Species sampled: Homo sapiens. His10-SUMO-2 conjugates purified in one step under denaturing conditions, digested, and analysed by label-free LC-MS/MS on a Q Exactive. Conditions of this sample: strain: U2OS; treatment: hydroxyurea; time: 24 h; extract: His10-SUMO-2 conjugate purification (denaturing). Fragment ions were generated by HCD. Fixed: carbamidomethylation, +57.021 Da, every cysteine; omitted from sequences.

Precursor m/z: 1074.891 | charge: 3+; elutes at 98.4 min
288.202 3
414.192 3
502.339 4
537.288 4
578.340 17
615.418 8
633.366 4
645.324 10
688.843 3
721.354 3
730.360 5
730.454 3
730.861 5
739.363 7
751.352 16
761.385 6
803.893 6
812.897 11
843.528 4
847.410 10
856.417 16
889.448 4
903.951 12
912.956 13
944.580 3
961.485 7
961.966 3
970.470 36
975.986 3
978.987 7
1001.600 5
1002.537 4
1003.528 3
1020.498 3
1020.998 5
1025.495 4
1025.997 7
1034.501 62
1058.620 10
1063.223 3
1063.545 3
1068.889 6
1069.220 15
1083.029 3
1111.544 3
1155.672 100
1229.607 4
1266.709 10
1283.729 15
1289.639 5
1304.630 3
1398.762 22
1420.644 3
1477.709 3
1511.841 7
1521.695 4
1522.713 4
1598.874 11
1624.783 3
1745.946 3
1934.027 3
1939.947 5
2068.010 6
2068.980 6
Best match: PCRPLHQLATDSTFSLDQPGGTLDLTLIR (0.99)
Chemical formula: C140H228N40O45S | Calculated mass: 3221.6503 Da | Share of listed intensity explained: 87% | Source protein: Transcription intermediary factor 1-beta (TRIM28, Q13263) | Neutral mass: 3221.651 Da | Order taken from the database: P1-R3, P4-H6, T10-D11, T26-L27, I28-R29
Assignments: y2 (288.202); y4 (502.339); y5 (615.418); y6 (730.454); y7 (843.528); y8 (944.580); y9 (1001.600); y10 (1058.620); y11 (1155.672); y11 2+ (578.340); y12 (1283.729); y13 (1398.762); y14 (1511.841); y15 (1598.874); y16 (1745.946); y18 (1934.027); b3 (414.192); b6 (761.385); b7 (889.448); b8 (1002.537); b9 2+ (537.288); b11 (1289.639); b11 2+ (645.324); b12 2+ (688.843); b13 (1477.709); b13 2+ (739.363); b14 (1624.783); b14 2+ (812.897); b15 2+ (856.417); b16 2+ (912.956); b17 (1939.947); b17 2+ (970.470); b18 (2068.010); b18 2+ (1034.501); b19 2+ (1083.029); b20 2+ (1111.544); b24 2+ (1304.630); y12-NH3 (1266.709); y12-H2O 2+ (633.366); b13-H2O 2+ (730.360); b13-NH3 2+ (730.861); b14-H2O 2+ (803.893); b15-H2O 2+ (847.410); b16-H2O 2+ (903.951); b17-NH3 2+ (961.966); b18-H2O 2+ (1025.495); b18-NH3 2+ (1025.997); prec-H2O 3+ (1068.889); prec-NH3 3+ (1069.220)